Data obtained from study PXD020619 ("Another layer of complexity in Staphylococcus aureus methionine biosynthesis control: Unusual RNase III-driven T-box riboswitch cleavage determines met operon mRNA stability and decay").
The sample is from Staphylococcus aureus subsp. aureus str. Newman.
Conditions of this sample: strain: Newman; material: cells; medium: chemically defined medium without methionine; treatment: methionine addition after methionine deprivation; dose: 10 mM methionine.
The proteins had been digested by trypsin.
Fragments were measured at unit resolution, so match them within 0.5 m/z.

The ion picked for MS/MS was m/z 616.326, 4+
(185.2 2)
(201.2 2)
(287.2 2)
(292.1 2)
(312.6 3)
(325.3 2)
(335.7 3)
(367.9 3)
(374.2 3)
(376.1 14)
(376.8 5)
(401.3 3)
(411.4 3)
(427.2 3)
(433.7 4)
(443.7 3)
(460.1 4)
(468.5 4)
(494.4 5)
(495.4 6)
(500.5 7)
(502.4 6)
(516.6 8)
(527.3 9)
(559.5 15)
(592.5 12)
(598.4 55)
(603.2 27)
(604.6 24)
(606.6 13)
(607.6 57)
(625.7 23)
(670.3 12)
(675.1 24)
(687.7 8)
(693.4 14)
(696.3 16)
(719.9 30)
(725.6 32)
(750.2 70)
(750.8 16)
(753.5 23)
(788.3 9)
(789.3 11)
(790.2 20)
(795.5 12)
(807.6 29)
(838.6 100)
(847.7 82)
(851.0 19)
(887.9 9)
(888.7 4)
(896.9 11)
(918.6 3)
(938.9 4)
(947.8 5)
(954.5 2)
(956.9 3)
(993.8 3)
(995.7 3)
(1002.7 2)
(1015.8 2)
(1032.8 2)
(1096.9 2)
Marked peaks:
325.3	y3-H2O
527.3	y14^3+
598.4	b11-H2O^2+ or y16^3+
607.6	b11^2+
625.7	y11^2+
670.3	b6
675.1	y12^2+
725.6	y13^2+
788.3	b14^2+
790.2	y14^2+
838.6	y15-H2O^2+
847.7	y15^2+
896.9	y16^2+
947.8	y17^2+
Rank 1: WTAPLTVDETVYAQSLTDKPVK - 90%
Modified residues: none
Calculated monoisotopic mass: 2461.2741 Da
Protein's organism: Staphylococcus aureus
Neutral mass: 2461.275 Da
Order taken from the database: W1-L5, Y12-Q14, S15-K22